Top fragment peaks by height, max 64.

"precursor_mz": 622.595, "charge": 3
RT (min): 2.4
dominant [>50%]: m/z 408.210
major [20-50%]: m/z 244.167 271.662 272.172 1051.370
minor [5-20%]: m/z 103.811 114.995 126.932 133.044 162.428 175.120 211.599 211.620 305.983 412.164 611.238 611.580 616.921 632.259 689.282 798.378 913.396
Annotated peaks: Imm-C(cam) 133.044, y1 175.120, y4^2 271.662, y2 272.172, y7^2 408.210, prec-NH3^3 616.921, b5 632.259, b6 689.282, b9 1051.370
Proposed peptide: [Carbamidomethyl]-RGSNC[Carbamidomethyl]GC[Carbamidomethyl]SDSGENRPR [35%]
Measured neutral mass: 1864.763 Da

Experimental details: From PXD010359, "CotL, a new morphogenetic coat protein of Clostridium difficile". In terms of species, the sample is from Clostridioides difficile 630. Recorded for this sample: strain: 630; material: spores; extract: total spore proteins, urea 8 M. Proteins were digested with trypsin. These are HCD spectra acquired on Q Exactive HF.